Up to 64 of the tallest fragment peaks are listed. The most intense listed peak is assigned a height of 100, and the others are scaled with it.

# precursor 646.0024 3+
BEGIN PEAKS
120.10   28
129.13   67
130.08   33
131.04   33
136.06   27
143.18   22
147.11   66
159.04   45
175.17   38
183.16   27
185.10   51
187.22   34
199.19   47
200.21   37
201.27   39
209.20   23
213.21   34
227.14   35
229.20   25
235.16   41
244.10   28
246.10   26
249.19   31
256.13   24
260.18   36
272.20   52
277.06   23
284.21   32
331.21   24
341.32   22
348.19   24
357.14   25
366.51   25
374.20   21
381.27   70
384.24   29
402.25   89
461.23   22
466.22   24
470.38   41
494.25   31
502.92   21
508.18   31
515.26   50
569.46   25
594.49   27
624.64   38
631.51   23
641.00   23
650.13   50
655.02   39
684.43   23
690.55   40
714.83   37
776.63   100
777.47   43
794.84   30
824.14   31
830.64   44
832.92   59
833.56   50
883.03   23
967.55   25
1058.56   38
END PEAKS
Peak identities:
y1 147.11
y2 284.21
y3 381.27
y5 569.46
y9 1058.56
y11++ 655.02
y12++ 690.55
y14++ 776.63
y15++ 832.92
b2 159.04
b3 272.20
y1-H2O 129.13
y6 or b13++ 684.43
Peptide call: TGIITAAHLTC(+57.02)IDSTPHK
Assignment confidence: secure, 99%
Alternative assignments: none
Modified residues: carbamidomethylation on C11
Calculated monoisotopic mass: 1934.9884 Da
Precursor error: -1.6 ppm
Bonds covered: 10 of 17
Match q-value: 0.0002
Residues whose order the peaks leave open: T1-G2, T5-A6, H8-L9, T10-D13, S14-T15

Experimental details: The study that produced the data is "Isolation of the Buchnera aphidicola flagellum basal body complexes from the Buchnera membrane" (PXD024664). The origin of the sample is Buchnera aphidicola str. APS (Acyrthosiphon pisum). Sample details: strain: APS (symbiont of Acyrthosiphon pisum); material: Buchnera cells isolated from pea aphids; host: Acyrthosiphon pisum line LSR1, 4th instar. Protease used: trypsin. Analysis was carried out on Orbitrap Fusion. The fragment scans are low resolution (about ±0.5 m/z).